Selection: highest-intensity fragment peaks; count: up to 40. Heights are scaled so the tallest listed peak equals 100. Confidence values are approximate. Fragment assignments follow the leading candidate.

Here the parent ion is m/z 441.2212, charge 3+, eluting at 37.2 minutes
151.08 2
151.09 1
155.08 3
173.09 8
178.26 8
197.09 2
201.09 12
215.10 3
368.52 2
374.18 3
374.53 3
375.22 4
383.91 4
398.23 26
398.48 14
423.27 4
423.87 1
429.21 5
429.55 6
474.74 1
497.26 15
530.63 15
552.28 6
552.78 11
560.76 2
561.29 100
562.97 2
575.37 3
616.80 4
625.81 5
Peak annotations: 375.22: y6 2+ | 497.26: y8 2+ | 561.29: y9 2+ | 625.81: y10 2+ | 201.09: b2 | 552.28: y9-H2O 2+ | 552.78: y9-NH3 2+ | 616.80: y10-H2O 2+ | 173.09: a2
Peptide: AEQEDRALRSF, very likely, 90%
Mods: none
Formula: C55H88N18O20
Mass error: -0.3 ppm
Matched intensity: 60%
Backbone bonds with an ion: 4 of 10
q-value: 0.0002
Protein: Vigilin (HDLBP, Q00341)
Residues: 1043-1053
Protein's organism: Homo sapiens
Observed mass: 1320.642 Da
Stretches of unproven order: E4-D5, R6-F11

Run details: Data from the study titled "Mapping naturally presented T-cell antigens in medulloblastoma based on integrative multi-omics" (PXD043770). The sample under study is from Homo sapiens. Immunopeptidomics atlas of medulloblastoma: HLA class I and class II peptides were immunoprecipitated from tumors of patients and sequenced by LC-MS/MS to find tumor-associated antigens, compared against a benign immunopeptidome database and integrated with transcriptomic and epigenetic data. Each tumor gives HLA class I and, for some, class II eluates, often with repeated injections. Tissue lysed in CHAPS buffer; HLA-I (W6/32) and HLA-II (Tü39/L243) immunoaffinity purification, TFA elution, ultrafiltration; some ZipTip C18 desalted, others direct injection; label-free DDA on Orbitrap Fusion Lumos. The sample: material: brain tumor tissue; clinical group: medulloblastoma; extract: HLA class I immunoprecipitation (W6/32). These peptides were analyzed without prior protease digestion. Instrument: Orbitrap Fusion Lumos (fragmentation by CID).